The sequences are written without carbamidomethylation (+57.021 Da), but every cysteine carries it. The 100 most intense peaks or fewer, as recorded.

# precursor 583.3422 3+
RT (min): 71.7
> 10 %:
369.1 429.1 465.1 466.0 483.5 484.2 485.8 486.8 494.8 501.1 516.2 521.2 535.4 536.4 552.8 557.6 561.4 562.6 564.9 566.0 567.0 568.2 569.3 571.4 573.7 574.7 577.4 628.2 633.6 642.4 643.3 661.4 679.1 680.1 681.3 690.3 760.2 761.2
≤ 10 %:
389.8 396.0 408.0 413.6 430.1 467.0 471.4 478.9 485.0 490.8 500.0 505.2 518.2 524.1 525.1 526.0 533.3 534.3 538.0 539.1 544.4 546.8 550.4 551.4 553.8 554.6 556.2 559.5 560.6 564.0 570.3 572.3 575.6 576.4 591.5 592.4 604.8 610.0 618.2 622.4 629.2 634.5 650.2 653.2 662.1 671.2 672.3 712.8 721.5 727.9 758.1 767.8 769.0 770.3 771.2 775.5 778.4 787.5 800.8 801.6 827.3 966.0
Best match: IDHALPLPLVLTGNFK - confident, 99%
Monoisotopic mass: 1747.0032 Da
Explained intensity: 32%
Precursor neutral mass: 1747.005 Da
Peak identities: 408.0 y3, 465.1 y4, 566.0 y5, 679.1 y6, 778.4 y7, 494.8 y9 2+, 429.1 b8 2+, 485.8 b9 2+, 535.4 b10 2+, 642.4 b12 2+, 577.4 prec-H2O 3+, 466.0 y4 isotope, 567.0 y5 isotope, 680.1 y6 isotope

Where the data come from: The peptides result from digestion with trypsin. Fragmentation mode: CID. Fragment tolerance: 0.5 m/z.